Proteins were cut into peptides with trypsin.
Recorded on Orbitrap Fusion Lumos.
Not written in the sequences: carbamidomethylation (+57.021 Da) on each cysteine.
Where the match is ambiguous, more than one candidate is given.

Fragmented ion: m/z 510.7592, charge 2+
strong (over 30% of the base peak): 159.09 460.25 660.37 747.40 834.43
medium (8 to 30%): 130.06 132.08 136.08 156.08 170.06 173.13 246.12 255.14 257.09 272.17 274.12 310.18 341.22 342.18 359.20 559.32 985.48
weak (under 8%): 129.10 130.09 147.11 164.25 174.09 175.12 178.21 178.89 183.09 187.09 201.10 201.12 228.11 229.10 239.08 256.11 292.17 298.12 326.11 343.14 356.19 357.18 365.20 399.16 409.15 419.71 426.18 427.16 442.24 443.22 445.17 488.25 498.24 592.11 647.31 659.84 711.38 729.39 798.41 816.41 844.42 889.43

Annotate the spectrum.
159.09 is Imm-W | 173.13 is internal-TV-CO | 175.12 is y1+ | 201.12 is internal-TV | 246.12 is a2+ | 255.14 is y2-NH3+ | 256.11 is b2-H2O+ | 272.17 is y2+ | 274.12 is b2+ | 342.18 is y3-NH3+ | 343.14 is b3-H2O+ | 359.20 is y3+ | 365.20 is y7-H2O++ | 442.24 is y4-H2O+ | 443.22 is y4-NH3+ | 460.25 is y4+ | 559.32 is y5+ | 660.37 is y6+ | 729.39 is y7-H2O+ | 747.40 is y7+ | 816.41 is y8-H2O+ | 834.43 is y8+

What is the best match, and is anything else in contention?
{"WSSTVTSPR": "very strong"}

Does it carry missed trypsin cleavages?
No missed cleavages.